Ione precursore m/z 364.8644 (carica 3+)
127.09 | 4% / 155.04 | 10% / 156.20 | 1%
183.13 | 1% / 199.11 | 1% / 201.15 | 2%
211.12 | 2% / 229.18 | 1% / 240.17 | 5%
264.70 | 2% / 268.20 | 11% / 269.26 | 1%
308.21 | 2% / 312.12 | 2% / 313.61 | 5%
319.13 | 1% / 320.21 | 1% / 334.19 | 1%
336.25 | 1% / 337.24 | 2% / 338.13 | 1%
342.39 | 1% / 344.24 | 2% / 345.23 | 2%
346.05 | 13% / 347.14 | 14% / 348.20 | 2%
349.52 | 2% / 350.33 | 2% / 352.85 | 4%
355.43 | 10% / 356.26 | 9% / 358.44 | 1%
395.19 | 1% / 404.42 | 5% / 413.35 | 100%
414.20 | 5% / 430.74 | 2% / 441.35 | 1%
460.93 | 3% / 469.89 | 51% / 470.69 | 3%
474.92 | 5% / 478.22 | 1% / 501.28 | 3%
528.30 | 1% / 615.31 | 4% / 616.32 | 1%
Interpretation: GPLPLSSQ(deam)HR (confidence 0.98)
Monoisotopic mass: 1091.5724 Da | Precursor error: -0.9 ppm | Backbone bonds with an ion: 5 of 9 | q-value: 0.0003 | Source protein: Matrin-3 (MATR3, P43243) | Residues: 93-102 | Precursor neutral mass: 1091.571 Da | Order not fixed by the main ion series: P4-L5, S6-Q8, H9-R10
Fragment ions: 127.09 is a2; 155.04 is b2; 240.17 is a3; 268.20 is b3; 312.12 is y2; 313.61 is y8^3; 346.05 is y9^3; 347.14 is b4-18; 413.35 is y7^2; 460.93 is y8-18^2; 469.89 is y8^2; 615.31 is y5; 616.32 is y5+i

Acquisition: The biological source of the sample is Homo sapiens. Sample conditions: strain: HEK293T; material: cells; treatment: bait: MALAT1-targeting guide RNA; method: CARPID proximity labelling, LC-MS/MS. Enzyme: trypsin. Fragment m/z values are accurate only to about 0.5.